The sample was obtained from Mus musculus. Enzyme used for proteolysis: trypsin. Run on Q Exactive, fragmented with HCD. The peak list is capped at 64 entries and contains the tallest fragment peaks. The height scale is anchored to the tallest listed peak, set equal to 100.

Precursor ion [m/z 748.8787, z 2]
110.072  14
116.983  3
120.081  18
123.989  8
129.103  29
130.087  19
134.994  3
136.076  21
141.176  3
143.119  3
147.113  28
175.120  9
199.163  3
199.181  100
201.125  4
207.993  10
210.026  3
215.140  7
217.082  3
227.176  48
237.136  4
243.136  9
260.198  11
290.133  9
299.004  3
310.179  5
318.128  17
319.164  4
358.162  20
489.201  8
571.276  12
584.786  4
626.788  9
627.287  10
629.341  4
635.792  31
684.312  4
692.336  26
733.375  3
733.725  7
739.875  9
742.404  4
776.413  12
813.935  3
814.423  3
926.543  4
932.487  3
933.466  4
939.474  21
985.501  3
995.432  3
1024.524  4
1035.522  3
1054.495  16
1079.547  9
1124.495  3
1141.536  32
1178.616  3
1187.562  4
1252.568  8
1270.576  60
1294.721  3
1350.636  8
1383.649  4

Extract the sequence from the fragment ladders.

The neutral mass is 1495.743 Da for the 2+ precursor at m/z 748.8787.

Start at 19.018 (water plus a proton) and follow the y series from the C-terminus:
y1 147.113: +128.095 = K
y2 310.179: +163.066 = Y
y4 629.341: +319.162 = a gap (could be R + Y, in either order)
y5 776.413: +147.072 = F
y6 939.474: +163.061 = Y
y7 1054.495: +115.021 = D
y8 1141.536: +87.041 = S
y9 1270.576: +129.040 = E
y10 1383.649: +113.073 = L/I
Step from the final y ion to the whole peptide (MH+): 113.10 = L/I

b series, read from the N-terminus, starting from a proton (1.007):
b2 227.176: +226.169 = perhaps L/I + L/I
b? 1024.524: +797.348 = a stretch that the mass alone does not identify
b? 1350.636: +326.112 = perhaps Y + Y
From the last b ion up to MH+ less water: 128.10 = K

Across the two ladders, b 1024.524 to the complement of y 629.341: 156.11 = R
Across the two ladders, b 1024.524 to the complement of y 310.179: 163.05 = Y

The match is LLESDYFRYYK (calculated mass 1495.735 Da). The mass differences alone cannot distinguish L from I.

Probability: 99%
Peak labels:
- 120.081: Imm-F
- 129.103: y1-H2O
- 130.087: y1-NH3
- 136.076: Imm-Y
- 147.113: y1
- 199.181: a2
- 215.140: internal LE-CO
- 217.082: internal ES
- 227.176: b2
- 243.136: internal LE
- 310.179: y2
- 571.276: y8^2
- 626.788: y9-H2O^2
- 627.287: y9-NH3^2
- 629.341: y4
- 635.792: y9^2
- 692.336: y10^2
- 739.875: p-H2O^2
- 776.413: y5
- 939.474: y6
- 1024.524: b8
- 1054.495: y7
- 1124.495: y8-NH3
- 1141.536: y8
- 1187.562: b9
- 1252.568: y9-H2O
- 1270.576: y9
- 1350.636: b10
- 1383.649: y10